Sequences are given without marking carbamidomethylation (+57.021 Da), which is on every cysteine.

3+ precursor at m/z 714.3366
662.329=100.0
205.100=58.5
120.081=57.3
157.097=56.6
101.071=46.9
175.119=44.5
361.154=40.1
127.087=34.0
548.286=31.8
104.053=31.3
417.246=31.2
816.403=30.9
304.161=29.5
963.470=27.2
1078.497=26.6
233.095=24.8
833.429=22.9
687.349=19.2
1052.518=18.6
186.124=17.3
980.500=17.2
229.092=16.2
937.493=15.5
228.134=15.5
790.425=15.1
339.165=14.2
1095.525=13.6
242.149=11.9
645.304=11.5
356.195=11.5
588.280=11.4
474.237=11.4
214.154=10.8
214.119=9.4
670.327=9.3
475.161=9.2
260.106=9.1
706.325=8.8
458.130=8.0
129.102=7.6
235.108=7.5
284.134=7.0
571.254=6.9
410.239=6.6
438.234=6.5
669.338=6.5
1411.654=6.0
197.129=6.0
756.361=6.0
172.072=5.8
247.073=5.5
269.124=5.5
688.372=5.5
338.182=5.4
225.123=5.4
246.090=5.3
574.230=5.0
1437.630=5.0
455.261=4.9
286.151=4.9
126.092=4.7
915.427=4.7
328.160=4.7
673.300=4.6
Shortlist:
1. TMQLNVGGNMDFK[Carbamyl]NMLER - very likely
PTMs: carbamylation on K13 | Molecular formula: C88H145N27O29S3 | Matched intensity: 82%
Peak annotations: 175.119 y1, 304.161 y2, 417.246 y3, 548.286 y4, 662.329 y5, 833.429 y6, 980.500 y7, 1095.525 y8, 233.095 b2, 361.154 b3, 474.237 b4, 588.280 b5, 687.349 b6, 915.427 b9, 286.151 y2-H2O, 645.304 y5-NH3, 816.403 y6-NH3, 963.470 y7-NH3, 1078.497 y8-NH3, 1437.630 y12-NH3, 571.254 b5-NH3, 669.338 b6-H2O, 670.327 b6-NH3, 205.100 a2, 129.102 internal-VG-CO, 157.097 internal-VG, 172.072 internal-GN, 186.124 internal-NV-CO, 214.119 internal-NV, 214.154 internal-QL-CO, 228.134 internal-LN, 229.092 internal-GGN, 242.149 internal-QL, 246.090 internal-NM, 247.073 internal-MD, 260.106 internal-MQ, 328.160 internal-NVGG, 356.195 internal-QLN, 455.261 internal-QLNV, 101.071 Imm-Q, 104.053 Imm-M, 120.081 Imm-F

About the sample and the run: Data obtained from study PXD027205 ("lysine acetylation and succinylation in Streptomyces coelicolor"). Taxon: Streptomyces coelicolor. The study maps lysine acetylation and succinylation in Streptomyces coelicolor and tests how deleting the sirtuin-type deacylases CobB1 and CobB2 changes them. Wild type was profiled for the acetylome, and wild type, ∆SccobB1 and ∆SccobB2 were quantified in three biological replicates after antibody enrichment of acetylated or succinylated peptides. Experimental condition: strain: M145; material: mycelium cells; medium: TSB with 50 mM glucose; time: log phase, 2 days. Protease used: trypsin. Fragmentation by HCD; spectra measured on Q Exactive HF-X.